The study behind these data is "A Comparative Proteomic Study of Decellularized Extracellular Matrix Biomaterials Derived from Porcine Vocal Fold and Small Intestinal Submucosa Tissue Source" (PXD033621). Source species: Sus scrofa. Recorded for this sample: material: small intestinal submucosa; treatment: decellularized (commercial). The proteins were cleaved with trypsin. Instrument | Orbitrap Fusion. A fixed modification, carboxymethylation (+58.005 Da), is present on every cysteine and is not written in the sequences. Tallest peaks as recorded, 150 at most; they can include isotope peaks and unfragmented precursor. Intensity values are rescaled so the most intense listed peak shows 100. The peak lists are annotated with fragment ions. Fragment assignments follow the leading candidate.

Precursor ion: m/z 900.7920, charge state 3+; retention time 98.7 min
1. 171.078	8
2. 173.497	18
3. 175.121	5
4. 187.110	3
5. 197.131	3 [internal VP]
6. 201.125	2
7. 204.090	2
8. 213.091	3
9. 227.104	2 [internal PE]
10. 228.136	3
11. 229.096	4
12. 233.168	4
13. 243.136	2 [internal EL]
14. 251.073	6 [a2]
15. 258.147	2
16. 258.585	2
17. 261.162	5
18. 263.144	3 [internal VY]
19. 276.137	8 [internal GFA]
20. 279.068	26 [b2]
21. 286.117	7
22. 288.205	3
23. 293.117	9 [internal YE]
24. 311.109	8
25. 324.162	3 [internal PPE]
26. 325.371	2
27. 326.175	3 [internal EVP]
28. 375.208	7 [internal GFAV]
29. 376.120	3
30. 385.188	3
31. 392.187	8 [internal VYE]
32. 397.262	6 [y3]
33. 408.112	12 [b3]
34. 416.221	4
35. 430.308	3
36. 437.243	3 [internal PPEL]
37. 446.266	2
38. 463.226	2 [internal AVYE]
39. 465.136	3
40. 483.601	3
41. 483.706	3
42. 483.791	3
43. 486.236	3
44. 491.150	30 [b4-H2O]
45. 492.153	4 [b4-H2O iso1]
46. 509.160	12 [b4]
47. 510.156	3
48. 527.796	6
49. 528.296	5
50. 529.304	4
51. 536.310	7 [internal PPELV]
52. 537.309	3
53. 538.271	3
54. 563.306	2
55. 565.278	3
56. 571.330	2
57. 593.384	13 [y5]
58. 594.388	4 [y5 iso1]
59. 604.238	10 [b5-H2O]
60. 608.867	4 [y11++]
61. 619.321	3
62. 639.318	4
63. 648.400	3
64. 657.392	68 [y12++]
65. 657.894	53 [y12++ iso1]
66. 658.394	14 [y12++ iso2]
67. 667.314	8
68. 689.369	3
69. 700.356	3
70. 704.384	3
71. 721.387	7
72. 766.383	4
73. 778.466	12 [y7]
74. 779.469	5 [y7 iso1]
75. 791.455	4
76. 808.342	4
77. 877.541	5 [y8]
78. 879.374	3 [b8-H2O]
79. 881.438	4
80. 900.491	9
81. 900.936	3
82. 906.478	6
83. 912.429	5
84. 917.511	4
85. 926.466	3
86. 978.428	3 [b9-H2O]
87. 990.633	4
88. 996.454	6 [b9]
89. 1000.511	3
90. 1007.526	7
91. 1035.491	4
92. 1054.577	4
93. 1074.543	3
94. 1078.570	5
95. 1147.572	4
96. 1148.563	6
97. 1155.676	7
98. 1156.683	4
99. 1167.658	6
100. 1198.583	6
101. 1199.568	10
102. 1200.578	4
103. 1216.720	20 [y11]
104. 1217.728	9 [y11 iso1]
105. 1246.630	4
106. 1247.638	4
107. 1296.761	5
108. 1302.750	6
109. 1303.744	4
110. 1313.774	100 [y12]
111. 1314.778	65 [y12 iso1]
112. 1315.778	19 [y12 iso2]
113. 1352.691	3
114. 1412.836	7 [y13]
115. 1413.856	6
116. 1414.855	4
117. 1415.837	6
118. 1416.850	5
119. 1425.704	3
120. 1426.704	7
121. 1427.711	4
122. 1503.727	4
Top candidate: DM(diox)ETIGFAVYEVPPELVGQPVHLK [40%]